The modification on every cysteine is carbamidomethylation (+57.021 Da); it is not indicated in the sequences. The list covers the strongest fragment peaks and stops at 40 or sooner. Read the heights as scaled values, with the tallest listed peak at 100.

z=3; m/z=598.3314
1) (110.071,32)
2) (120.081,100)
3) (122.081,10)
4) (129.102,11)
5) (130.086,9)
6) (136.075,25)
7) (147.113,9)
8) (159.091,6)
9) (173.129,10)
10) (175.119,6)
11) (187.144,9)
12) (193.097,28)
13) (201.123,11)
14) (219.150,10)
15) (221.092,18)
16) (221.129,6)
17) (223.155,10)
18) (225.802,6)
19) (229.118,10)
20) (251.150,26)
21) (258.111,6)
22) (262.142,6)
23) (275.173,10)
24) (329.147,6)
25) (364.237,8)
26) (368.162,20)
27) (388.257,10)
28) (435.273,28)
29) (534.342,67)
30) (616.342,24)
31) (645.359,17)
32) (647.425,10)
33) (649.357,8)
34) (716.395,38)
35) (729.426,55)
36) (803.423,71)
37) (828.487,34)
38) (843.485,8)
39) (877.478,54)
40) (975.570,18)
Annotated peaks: {"y1 +K": 147.113, "y3 +GA": 275.173, "y4 +L": 388.257, "y6 +EQ": 645.359, "y7 +A": 716.395, "y8 +S": 803.423, "b2 +HI": 251.150, "b3 +L": 364.237, "b4 +A": 435.273, "b5 +V": 534.342, "b6 +L": 647.425, "b8 +DD": 877.478, "y1-H2O": 129.102, "y1-NH3": 130.086, "y2-NH3": 201.123, "a2": 223.155, "internal LD": 229.118, "internal EQ": 258.111, "internal AEQ": 329.147, "H immonium": 110.071}
Possible identities:
  HILAVLDDLSAEQLGAK [99%]
Mods: none
Formula: C79H133N21O26
Share of listed intensity explained: 52%
Bond coverage: 12 of 16
Source protein: glycine--tRNA ligase (LOC101257430, A0A3Q7IV51)
Taxon: Solanum lycopersicum
Precursor neutral mass: 1791.972 Da
Residues whose order the peaks leave open: H1-I2, E12-Q13, G15-A16

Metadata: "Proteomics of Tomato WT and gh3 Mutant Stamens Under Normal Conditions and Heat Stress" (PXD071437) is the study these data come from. Organism(s): Solanum lycopersicum. The sample: strain: Micro-Tom; material: stamens from 10 mm floral buds. The protease here was trypsin. Instrument used: Q Exactive.